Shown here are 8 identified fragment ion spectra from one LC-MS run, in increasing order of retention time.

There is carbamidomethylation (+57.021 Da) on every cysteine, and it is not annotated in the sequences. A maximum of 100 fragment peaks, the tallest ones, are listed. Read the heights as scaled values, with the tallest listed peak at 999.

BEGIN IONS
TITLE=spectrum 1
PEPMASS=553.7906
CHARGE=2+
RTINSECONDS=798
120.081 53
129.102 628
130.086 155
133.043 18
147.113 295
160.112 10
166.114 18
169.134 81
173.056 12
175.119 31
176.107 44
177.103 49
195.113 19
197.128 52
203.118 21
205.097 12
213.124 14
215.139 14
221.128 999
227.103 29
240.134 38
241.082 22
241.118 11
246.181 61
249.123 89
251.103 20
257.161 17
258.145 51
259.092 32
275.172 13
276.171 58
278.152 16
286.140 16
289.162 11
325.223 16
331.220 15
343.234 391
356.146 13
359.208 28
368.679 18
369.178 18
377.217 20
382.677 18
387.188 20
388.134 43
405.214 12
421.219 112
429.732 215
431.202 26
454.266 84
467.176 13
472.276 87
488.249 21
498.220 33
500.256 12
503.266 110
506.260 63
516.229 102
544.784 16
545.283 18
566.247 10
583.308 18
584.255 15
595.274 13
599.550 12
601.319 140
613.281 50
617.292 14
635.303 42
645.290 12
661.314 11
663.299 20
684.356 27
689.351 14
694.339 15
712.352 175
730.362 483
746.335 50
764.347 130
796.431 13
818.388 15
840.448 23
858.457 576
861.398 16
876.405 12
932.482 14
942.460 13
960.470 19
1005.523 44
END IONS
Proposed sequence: TFKEEEPVK (99%)
Mass error: +1.0 ppm
Matched peaks: [(120.08, "F immonium"), (129.10, "y_1-H2O"), (130.09, "y_1-NH3"), (147.11, "y_1"), (169.13, "internal PV-CO"), (197.13, "internal PV"), (221.13, "a_2"), (227.10, "internal EP"), (240.13, "internal KE-H2O"), (241.08, "internal EE-H2O"), (246.18, "y_2"), (249.12, "b_2"), (258.15, "internal KE"), (259.09, "internal EE"), (276.17, "internal FK"), (325.22, "y_3-H2O"), (343.23, "y_3"), (356.15, "internal EEP"), (359.21, "b_3-H2O"), (369.18, "internal KEE-H2O"), (377.22, "b_3"), (382.68, "b_6^2"), (387.19, "internal KEE"), (388.13, "internal EEE"), (405.21, "internal FKE"), (421.22, "y_7-NH3^2"), (429.73, "y_7^2"), (431.20, "b_7^2"), (454.27, "y_4-H2O"), (472.28, "y_4"), (488.25, "b_4-H2O"), (503.27, "y_8^2"), (506.26, "b_4"), (516.23, "internal KEEE"), (544.78, "p-H2O^2"), (545.28, "p-H2O^2+i"), (583.31, "y_5-H2O"), (601.32, "y_5"), (617.29, "b_5-H2O"), (635.30, "b_5"), (712.35, "y_6-H2O"), (730.36, "y_6"), (746.34, "b_6-H2O"), (764.35, "b_6"), (840.45, "y_7-H2O"), (858.46, "y_7"), (861.40, "b_7"), (942.46, "b_8-H2O"), (960.47, "b_8"), (1005.52, "y_8")]

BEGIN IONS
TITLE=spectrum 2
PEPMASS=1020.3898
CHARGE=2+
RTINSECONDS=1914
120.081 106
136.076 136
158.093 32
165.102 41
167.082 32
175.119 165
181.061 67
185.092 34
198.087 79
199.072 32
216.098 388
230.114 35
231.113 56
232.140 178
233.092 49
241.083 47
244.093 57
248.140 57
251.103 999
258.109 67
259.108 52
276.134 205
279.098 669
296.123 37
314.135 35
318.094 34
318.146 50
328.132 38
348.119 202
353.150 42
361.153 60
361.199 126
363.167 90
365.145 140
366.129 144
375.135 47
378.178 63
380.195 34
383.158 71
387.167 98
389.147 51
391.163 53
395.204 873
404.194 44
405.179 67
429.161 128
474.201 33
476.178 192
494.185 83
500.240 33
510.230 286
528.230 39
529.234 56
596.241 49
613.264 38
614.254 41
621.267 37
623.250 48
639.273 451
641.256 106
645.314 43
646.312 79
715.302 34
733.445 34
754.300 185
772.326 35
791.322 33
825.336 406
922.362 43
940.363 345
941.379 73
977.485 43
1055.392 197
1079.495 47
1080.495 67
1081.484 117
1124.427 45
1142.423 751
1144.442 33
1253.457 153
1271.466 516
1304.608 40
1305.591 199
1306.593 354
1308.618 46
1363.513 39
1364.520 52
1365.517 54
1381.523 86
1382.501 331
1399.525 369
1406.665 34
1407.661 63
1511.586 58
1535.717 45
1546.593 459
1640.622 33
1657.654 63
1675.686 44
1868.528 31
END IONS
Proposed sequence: DYSQFQESDDADEDYGR (99%)
Mass error: -0.7 ppm
Matched peaks: [(120.08, "F immonium"), (136.08, "Y immonium"), (158.09, "y_1-NH3"), (175.12, "y_1"), (198.09, "internal SQ-H2O"), (216.10, "internal SQ"), (230.11, "internal QE-CO"), (232.14, "y_2"), (248.14, "internal QF-CO"), (251.10, "a_2"), (258.11, "internal QE"), (276.13, "internal QF"), (279.10, "b_2"), (318.09, "internal SDD"), (348.12, "b_3-H2O"), (363.17, "internal SQF"), (366.13, "b_3"), (378.18, "y_3-NH3"), (387.17, "internal FQE-H2O"), (395.20, "y_3"), (404.19, "internal QFQ"), (405.18, "internal FQE"), (476.18, "b_4-H2O"), (494.19, "b_4"), (510.23, "y_4"), (613.26, "a_5"), (621.27, "y_5-H2O"), (623.25, "b_5-H2O"), (639.27, "y_5"), (641.26, "b_5"), (754.30, "y_6"), (825.34, "y_7"), (922.36, "y_8-H2O"), (940.36, "y_8"), (1055.39, "y_9"), (1142.42, "y_10"), (1253.46, "y_11-H2O"), (1271.47, "y_11"), (1381.52, "y_12-H2O"), (1382.50, "y_12-NH3"), (1399.53, "y_12"), (1546.59, "y_13")]

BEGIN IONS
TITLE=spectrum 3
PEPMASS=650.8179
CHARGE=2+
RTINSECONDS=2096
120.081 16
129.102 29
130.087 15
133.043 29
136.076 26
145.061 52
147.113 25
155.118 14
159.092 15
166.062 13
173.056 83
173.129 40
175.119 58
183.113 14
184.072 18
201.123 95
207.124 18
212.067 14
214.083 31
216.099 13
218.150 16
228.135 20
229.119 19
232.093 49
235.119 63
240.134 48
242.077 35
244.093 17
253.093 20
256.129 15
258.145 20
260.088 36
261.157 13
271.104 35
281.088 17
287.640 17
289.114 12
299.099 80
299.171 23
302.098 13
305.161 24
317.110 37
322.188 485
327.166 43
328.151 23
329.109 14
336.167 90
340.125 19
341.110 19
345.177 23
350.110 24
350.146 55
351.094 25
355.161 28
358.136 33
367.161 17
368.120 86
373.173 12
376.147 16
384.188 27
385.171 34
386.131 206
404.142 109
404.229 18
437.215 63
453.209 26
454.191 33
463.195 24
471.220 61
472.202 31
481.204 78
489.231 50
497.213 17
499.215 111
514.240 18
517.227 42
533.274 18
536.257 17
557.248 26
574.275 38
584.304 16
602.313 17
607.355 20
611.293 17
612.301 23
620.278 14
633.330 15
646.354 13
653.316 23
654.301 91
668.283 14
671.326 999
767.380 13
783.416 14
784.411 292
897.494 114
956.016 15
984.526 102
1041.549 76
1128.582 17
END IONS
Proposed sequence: DGSGSIIPHDFR (99%)
Mass error: +0.4 ppm
Matched peaks: [(120.08, "F immonium"), (145.06, "a_2"), (173.06, "b_2"), (173.13, "internal SI-CO"), (175.12, "y_1"), (183.11, "internal SI-H2O"), (201.12, "internal SI"), (207.12, "internal PH-CO"), (232.09, "a_3"), (235.12, "internal PH"), (240.13, "internal GSI-H2O"), (242.08, "b_3-H2O"), (253.09, "internal HD"), (258.15, "internal GSI"), (260.09, "b_3"), (289.11, "a_4"), (299.10, "b_4-H2O"), (305.16, "y_2-NH3"), (317.11, "b_4"), (322.19, "y_2"), (345.18, "internal SGSI"), (350.15, "internal PHD"), (376.15, "a_5"), (386.13, "b_5-H2O"), (404.14, "b_5"), (437.22, "y_3"), (489.23, "a_6"), (497.21, "internal PHDF"), (499.22, "b_6-H2O"), (517.23, "b_6"), (557.25, "y_4-NH3"), (574.28, "y_4"), (584.30, "y_11-H2O^2"), (612.30, "b_7-H2O"), (653.32, "y_5-H2O"), (654.30, "y_5-NH3"), (671.33, "y_5"), (767.38, "y_6-NH3"), (784.41, "y_6"), (897.49, "y_7"), (984.53, "y_8"), (1041.55, "y_9"), (1128.58, "y_10")]

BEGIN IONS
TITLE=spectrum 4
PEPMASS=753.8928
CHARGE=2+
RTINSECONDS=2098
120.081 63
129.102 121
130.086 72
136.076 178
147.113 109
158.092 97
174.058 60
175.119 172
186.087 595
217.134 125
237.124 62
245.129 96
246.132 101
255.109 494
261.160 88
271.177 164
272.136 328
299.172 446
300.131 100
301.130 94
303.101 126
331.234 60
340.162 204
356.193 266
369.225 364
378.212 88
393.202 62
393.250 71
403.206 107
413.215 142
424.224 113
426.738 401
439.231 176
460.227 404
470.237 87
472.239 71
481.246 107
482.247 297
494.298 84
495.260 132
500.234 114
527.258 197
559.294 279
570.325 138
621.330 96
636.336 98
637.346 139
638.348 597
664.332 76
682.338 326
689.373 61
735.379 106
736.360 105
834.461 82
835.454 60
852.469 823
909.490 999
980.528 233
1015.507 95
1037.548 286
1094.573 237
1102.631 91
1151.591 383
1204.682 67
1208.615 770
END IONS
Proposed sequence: (+43.01)-AALGGGGAGPPVVGGGGGR (99%)
Mass error: +0.8 ppm
Matched peaks: [(158.09, "a_2"), (175.12, "y_1"), (186.09, "b_2"), (271.18, "a_3"), (272.14, "y_3-NH3"), (299.17, "b_3"), (356.19, "b_4"), (378.21, "y_9^2"), (393.25, "internal PPVV"), (403.21, "y_5"), (413.22, "b_5"), (426.74, "y_10^2"), (460.23, "y_6"), (470.24, "b_6"), (527.26, "b_7"), (559.29, "y_7"), (852.47, "y_10"), (909.49, "y_11"), (980.53, "y_12"), (1037.55, "y_13"), (1094.57, "y_14"), (1151.59, "y_15"), (1208.62, "y_16")]

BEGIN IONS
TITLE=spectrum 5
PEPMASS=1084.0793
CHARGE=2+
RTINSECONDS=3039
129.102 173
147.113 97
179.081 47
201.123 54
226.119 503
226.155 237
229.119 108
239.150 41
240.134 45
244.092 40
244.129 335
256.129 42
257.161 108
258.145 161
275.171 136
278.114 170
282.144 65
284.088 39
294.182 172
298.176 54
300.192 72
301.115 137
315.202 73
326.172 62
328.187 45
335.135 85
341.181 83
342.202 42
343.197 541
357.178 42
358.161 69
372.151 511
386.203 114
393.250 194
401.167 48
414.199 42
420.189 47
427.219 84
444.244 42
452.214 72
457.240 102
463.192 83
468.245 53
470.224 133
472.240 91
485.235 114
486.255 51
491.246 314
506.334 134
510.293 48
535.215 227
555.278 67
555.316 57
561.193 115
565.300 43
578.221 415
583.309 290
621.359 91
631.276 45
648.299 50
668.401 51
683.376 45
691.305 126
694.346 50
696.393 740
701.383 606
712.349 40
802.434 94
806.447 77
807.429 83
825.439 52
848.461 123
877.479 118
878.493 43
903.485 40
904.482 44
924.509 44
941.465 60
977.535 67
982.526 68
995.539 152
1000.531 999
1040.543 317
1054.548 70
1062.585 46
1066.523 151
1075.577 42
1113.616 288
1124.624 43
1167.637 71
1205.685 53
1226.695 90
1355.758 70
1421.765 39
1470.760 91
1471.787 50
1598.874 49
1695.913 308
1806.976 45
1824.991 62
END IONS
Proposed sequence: (+43.01)-SIVEPKDEILPTTPISEQK (99%)
Mass error: +1.0 ppm
Matched peaks: [(129.10, "y_1-H2O"), (147.11, "y_1"), (201.12, "internal IS"), (226.12, "b_2-H2O"), (226.16, "internal PK"), (229.12, "internal VE"), (244.13, "b_2"), (257.16, "y_2-H2O"), (258.15, "y_2-NH3"), (275.17, "y_2"), (298.18, "internal PIS"), (315.20, "a_3"), (326.17, "internal VEP"), (341.18, "internal PKD"), (342.20, "internal IVE"), (343.20, "b_3"), (358.16, "internal DEI"), (386.20, "y_3-H2O"), (427.22, "internal PISE"), (444.24, "a_4"), (470.22, "internal EPKD"), (472.24, "b_4"), (486.26, "internal KDEI"), (491.25, "y_4"), (510.29, "internal PTTPI"), (555.28, "internal PISEQ"), (583.31, "internal PKDEI"), (683.38, "b_12^2"), (696.39, "internal PKDEIL"), (701.38, "y_6"), (802.43, "y_7"), (848.46, "y_15^2"), (903.49, "y_8"), (904.48, "y_16-NH3^2"), (941.47, "b_8"), (982.53, "y_9-H2O"), (1000.53, "y_9"), (1054.55, "b_9"), (1075.58, "p-NH3^2"), (1113.62, "y_10"), (1167.64, "b_10"), (1226.70, "y_11"), (1355.76, "y_12"), (1470.76, "y_13"), (1598.87, "y_14"), (1695.91, "y_15"), (1806.98, "y_16-H2O"), (1824.99, "y_16")]

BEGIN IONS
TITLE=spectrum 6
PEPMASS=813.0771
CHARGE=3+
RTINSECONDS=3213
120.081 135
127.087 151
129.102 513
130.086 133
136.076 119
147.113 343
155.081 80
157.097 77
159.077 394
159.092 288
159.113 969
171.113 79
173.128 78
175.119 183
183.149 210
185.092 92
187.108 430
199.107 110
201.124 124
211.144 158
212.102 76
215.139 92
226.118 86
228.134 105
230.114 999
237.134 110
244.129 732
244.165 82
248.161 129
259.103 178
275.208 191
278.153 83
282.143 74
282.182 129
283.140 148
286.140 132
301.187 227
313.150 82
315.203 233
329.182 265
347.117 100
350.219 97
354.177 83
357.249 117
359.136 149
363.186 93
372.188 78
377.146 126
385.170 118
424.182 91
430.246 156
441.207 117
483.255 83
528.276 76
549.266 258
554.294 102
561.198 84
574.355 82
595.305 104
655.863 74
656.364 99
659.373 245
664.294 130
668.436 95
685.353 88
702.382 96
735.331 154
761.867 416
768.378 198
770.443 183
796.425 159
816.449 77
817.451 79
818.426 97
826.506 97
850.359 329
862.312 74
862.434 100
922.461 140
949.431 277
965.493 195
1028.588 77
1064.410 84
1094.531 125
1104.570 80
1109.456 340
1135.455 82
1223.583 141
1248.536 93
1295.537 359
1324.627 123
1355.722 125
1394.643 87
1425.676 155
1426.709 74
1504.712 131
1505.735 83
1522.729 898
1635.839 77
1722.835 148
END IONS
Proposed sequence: SVGVSGNLSLPTTEEFEDDAIKK selected as M+1 (90%)
Matched peaks: [(120.08, "F immonium"), (129.10, "y_1-H2O"), (130.09, "y_1-NH3"), (147.11, "y_1"), (159.11, "a_2"), (187.11, "b_2"), (226.12, "b_3-H2O"), (244.13, "b_3"), (259.10, "internal SGN"), (275.21, "y_2"), (372.19, "internal SGNL"), (483.26, "y_8^2"), (574.36, "y_5"), (761.87, "y_13^2"), (818.43, "y_7"), (965.49, "y_8"), (1094.53, "y_9"), (1223.58, "y_10"), (1324.63, "y_11"), (1425.68, "y_12"), (1504.71, "y_13-H2O"), (1522.73, "y_13"), (1722.84, "y_15")]

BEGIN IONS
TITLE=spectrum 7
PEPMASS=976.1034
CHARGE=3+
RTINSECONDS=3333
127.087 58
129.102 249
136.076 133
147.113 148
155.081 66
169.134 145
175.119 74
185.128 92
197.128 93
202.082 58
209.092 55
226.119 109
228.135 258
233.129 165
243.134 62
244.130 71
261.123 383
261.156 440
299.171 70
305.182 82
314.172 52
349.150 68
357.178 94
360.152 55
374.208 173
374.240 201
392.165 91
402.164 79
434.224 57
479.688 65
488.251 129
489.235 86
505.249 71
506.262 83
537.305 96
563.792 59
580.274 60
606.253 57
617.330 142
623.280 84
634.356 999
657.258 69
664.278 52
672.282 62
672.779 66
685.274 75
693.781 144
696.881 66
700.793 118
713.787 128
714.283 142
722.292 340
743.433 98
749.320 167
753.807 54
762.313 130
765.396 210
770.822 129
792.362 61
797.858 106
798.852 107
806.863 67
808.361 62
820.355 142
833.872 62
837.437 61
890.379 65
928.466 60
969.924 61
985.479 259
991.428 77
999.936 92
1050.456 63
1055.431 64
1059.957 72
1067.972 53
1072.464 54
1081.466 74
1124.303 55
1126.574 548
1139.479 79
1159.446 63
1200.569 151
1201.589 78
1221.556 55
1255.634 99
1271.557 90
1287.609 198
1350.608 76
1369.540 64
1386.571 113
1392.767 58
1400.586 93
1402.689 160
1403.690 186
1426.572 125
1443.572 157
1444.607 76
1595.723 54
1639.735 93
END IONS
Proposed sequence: (+43.01)-ALEEHFRDDDDGPVSSQGYMPYLNK (99%)
Mass error: +0.3 ppm
Matched peaks: [(127.09, "internal GP-CO"), (129.10, "y_1-H2O"), (136.08, "Y immonium"), (147.11, "y_1"), (155.08, "internal GP"), (169.13, "internal PV-CO"), (197.13, "internal PV"), (228.14, "b_2"), (233.13, "internal PY-CO"), (243.13, "internal LE"), (244.13, "y_2-NH3"), (261.12, "internal PY"), (261.16, "y_2"), (349.15, "internal QGY"), (357.18, "b_3"), (360.15, "internal SSQG"), (374.21, "internal PYL"), (374.24, "y_3"), (392.17, "internal YMP"), (488.25, "internal PYLN"), (505.25, "internal MPYL"), (537.31, "y_4"), (617.33, "y_5-NH3"), (623.28, "b_5"), (634.36, "y_5"), (685.27, "b_11-NH3^2"), (693.78, "b_11^2"), (713.79, "b_12-NH3^2"), (714.28, "b_12-NH3^2+i"), (722.29, "b_12^2"), (762.31, "b_13-NH3^2"), (765.40, "y_6"), (770.82, "b_13^2"), (820.36, "b_14^2"), (928.47, "y_7"), (985.48, "y_8"), (999.94, "b_18^2"), (1072.46, "b_19-H2O^2"), (1081.47, "b_19^2"), (1139.48, "b_9-NH3"), (1200.57, "y_10"), (1287.61, "y_11"), (1369.54, "b_11-NH3"), (1386.57, "b_11"), (1426.57, "b_12-NH3"), (1443.57, "b_12")]

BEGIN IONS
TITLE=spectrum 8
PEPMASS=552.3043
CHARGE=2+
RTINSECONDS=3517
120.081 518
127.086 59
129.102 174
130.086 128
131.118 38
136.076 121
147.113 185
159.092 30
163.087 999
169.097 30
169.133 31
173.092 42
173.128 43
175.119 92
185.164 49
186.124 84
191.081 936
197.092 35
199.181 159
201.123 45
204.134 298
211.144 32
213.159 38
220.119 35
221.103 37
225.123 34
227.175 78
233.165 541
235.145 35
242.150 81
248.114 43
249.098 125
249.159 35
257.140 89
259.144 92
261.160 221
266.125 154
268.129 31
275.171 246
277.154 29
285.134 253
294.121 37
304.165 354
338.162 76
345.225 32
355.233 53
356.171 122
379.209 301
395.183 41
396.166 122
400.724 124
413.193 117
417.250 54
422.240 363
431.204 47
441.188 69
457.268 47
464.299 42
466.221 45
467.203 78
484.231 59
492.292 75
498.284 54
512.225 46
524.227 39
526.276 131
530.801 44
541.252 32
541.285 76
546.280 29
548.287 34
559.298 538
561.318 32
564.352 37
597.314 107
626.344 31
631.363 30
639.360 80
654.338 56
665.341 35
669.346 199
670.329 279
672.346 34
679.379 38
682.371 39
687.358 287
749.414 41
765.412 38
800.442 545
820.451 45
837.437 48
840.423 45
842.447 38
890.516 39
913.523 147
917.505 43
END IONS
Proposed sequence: (+43.01)-FIIQHFAGK (99%)
Mass error: +1.5 ppm
Matched peaks: [(120.08, "F immonium"), (129.10, "y_1-H2O"), (130.09, "y_1-NH3"), (147.11, "y_1"), (163.09, "a_1"), (186.12, "y_2-H2O"), (191.08, "b_1"), (199.18, "internal II-CO"), (204.13, "y_2"), (227.18, "internal II"), (242.15, "internal IQ"), (257.14, "internal HF-CO"), (266.13, "internal QH"), (275.17, "y_3"), (285.13, "internal HF"), (304.17, "b_2"), (355.23, "internal IIQ"), (356.17, "internal HFA"), (379.21, "internal IQH"), (400.72, "y_7^2"), (413.19, "internal QHF"), (417.25, "b_3"), (422.24, "y_4"), (457.27, "y_8^2"), (484.23, "internal QHFA"), (492.29, "internal IIQH"), (526.28, "internal IQHF"), (559.30, "y_5"), (665.34, "b_5-NH3"), (670.33, "y_6-NH3"), (682.37, "b_5"), (687.36, "y_6"), (800.44, "y_7"), (913.52, "y_8")]

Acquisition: This one is from Homo sapiens. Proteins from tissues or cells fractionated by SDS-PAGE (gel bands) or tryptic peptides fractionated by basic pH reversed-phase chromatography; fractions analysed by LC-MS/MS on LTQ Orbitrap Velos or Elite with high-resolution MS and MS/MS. Recorded for this sample: clinical group: histologically normal; time: adult; material: monocytes; extract: basic reversed-phase peptide fractionation; method: basic reversed-phase fractionation, LTQ Orbitrap Elite; fraction: 06. The data were collected using HCD fragmentation.